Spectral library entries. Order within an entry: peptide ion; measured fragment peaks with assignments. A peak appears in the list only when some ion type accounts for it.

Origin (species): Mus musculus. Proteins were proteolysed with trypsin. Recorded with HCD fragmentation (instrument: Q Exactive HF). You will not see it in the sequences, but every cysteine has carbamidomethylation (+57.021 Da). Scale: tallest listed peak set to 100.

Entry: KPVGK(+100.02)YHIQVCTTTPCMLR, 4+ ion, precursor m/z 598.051
  (101.071 4) Imm-Q
  (104.053 5) Imm-M
  (110.072 18) Imm-H
  (133.043 19) Imm-C(cam)
  (136.075 8) Imm-Y
  (158.092 5) y1-NH3
  (169.133 13) internal-PV-CO
  (175.119 24) y1
  (183.113 3) b4-NH3^2+
  (197.128 6) internal-PV
  (217.137 18) internal-ML-CO
  (226.155 6) b2
  (230.095 5) internal-PC-CO
  (242.150 4) internal-IQ
  (245.132 6) internal-ML
  (251.150 3) internal-HI
  (258.090 11) internal-PC
  (260.108 3) internal-VC
  (271.176 3) y2-NH3
  (286.140 3) internal-GK(+100.02)
  (288.202 7) y2
  (307.212 4) b3-H2O
  (325.223 3) b3
  (338.667 48) y5^2+
  (389.131 6) internal-PCM
  (419.243 16) y3
  (455.740 5) b7^2+
  (512.281 9) b8^2+
  (567.314 3) b9-H2O^2+
  (567.811 3) b9-H2O^2+ M+1
  (576.313 31) b9^2+
  (579.274 33) y4
  (617.340 3) b10-NH3^2+
  (625.848 26) b10^2+
  (659.299 6) y5-NH3
  (676.326 100) y5
  (705.862 7) b11^2+
  (747.382 3) b12-H2O^2+
  (777.373 12) y6
  (782.381 3) internal-PVGK(+100.02)YH
  (798.398 4) b13-NH3^2+
  (878.425 3) y7
  (910.474 4) b7
  (1051.508 10) b17^2+
Posterior probability: 99%

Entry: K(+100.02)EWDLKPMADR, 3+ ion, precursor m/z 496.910
  (158.092 2) y1-NH3
  (159.091 9) Imm-W
  (175.119 31) y1
  (201.106 7) internal-PM-CO
  (201.123 8) a1
  (229.100 5) internal-PM
  (242.185 9) internal-LK
  (288.133 2) internal-EW-CO
  (295.141 28) y5^2+
  (298.118 4) internal-EW-H2O
  (300.135 2) internal-PMA
  (302.112 11) internal-WD
  (316.127 1) internal-EW
  (330.165 19) a2
  (340.149 11) b2-H2O
  (344.156 3) y3-NH3
  (358.160 23) b2
  (361.182 13) y3
  (413.145 5) internal-EWD-H2O
  (415.194 2) internal-WDL
  (415.732 2) y7^2+
  (431.156 4) internal-EWD
  (492.223 18) y4
  (516.241 1) a3
  (544.239 5) b3
  (566.284 5) y9^2+
  (572.250 4) y5-NH3
  (589.275 100) y5
  (630.810 3) y10^2+
  (641.256 3) b4-H2O
  (659.267 9) b4
  (717.368 5) y6
  (830.450 3) y7
  (945.473 3) y8
Posterior probability: 99%

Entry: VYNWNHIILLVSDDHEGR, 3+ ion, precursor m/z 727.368
  (102.056 5) Imm-E
  (110.072 49) Imm-H
  (136.076 100) Imm-Y
  (158.092 4) y1-NH3
  (159.091 12) Imm-W
  (159.114 5) internal-VS-CO
  (175.119 26) y1
  (185.165 8) internal-LV-CO
  (187.108 5) internal-VS
  (199.181 13) internal-II-CO
  (213.160 7) internal-LV
  (223.156 9) internal-HI-CO
  (227.175 20) internal-II
  (232.141 28) y2
  (235.144 65) a2
  (249.625 10) y4^2+
  (251.151 7) internal-HI
  (252.109 13) internal-NH
  (263.139 24) b2
  (273.133 7) internal-NW-CO
  (278.115 9) internal-YN
  (301.130 5) internal-NW
  (307.139 10) y5^2+
  (361.184 9) y3
  (365.194 7) internal-NHI
  (377.183 10) b3
  (399.163 4) y7-H2O^2+
  (408.168 21) y7^2+
  (457.704 8) y8^2+
  (464.228 5) b7^2+
  (477.320 5) internal-HIIL
  (478.275 5) internal-NHII
  (498.243 45) y4
  (512.260 5) b8-NH3^2+
  (613.269 29) y5
  (814.360 12) b6
  (815.332 70) y7
  (914.395 36) y8
  (927.444 17) b7
  (1027.483 18) y9
  (1040.533 15) b8
  (1140.568 15) y10
  (1153.621 13) b9
  (1253.652 13) y11
Posterior probability: 99%

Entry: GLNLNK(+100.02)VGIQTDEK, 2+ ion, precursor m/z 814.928
  (101.071 10) Imm-Q
  (129.102 30) y1-H2O
  (130.086 18) y1-NH3
  (143.118 54) a2
  (147.113 27) y1
  (171.112 48) b2
  (200.139 25) internal-LN-CO
  (228.134 28) internal-LN
  (242.149 4) internal-IQ
  (258.145 23) y2-H2O
  (276.155 28) y2
  (285.155 87) b3
  (299.170 6) internal-GIQ
  (342.177 7) internal-NLN
  (343.160 21) internal-NK(+100.02)
  (345.140 8) internal-QTD
  (370.244 14) a4
  (391.182 19) y3
  (398.239 16) b4
  (442.228 7) internal-NK(+100.02)V
  (456.245 7) internal-LNK(+100.02)
  (492.228 37) y4
  (495.257 11) b5-NH3
  (512.285 11) b5
  (570.286 8) internal-NLNK(+100.02)
  (602.276 14) y5-H2O
  (603.261 16) y5-NH3
  (620.287 33) y5
  (722.381 5) b6-H2O
  (723.364 17) b6-NH3
  (733.374 12) y6
  (740.392 9) b6
  (773.370 6) y7-NH3
  (790.393 100) y7
  (839.453 4) b7
  (889.461 55) y8
  (1117.569 17) y9
  (1231.619 19) y10
Posterior probability: 99%

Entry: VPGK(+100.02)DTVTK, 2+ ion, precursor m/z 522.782
  (127.086 2) internal-PG-CO
  (129.102 25) y1-H2O
  (130.086 14) y1-NH3
  (147.113 25) y1
  (155.081 5) internal-PG
  (169.133 14) a2
  (183.112 2) internal-TV-H2O
  (197.128 8) b2
  (201.123 4) internal-TV
  (230.150 5) y2-H2O
  (248.160 22) y2
  (258.143 2) internal-GK(+100.02)-CO
  (286.140 2) internal-GK(+100.02)
  (347.230 2) y3
  (383.191 7) internal-PGK(+100.02)
  (448.277 10) y4
  (473.247 100) y8^2+
  (498.217 12) internal-PGK(+100.02)D
  (563.306 6) y5
  (597.288 1) b5
  (599.266 2) internal-PGK(+100.02)DT
  (680.322 6) b6-H2O
  (698.333 6) b6
  (791.412 2) y6
  (831.410 1) y7-NH3
  (848.434 22) y7
  (945.487 15) y8
Posterior probability: 99%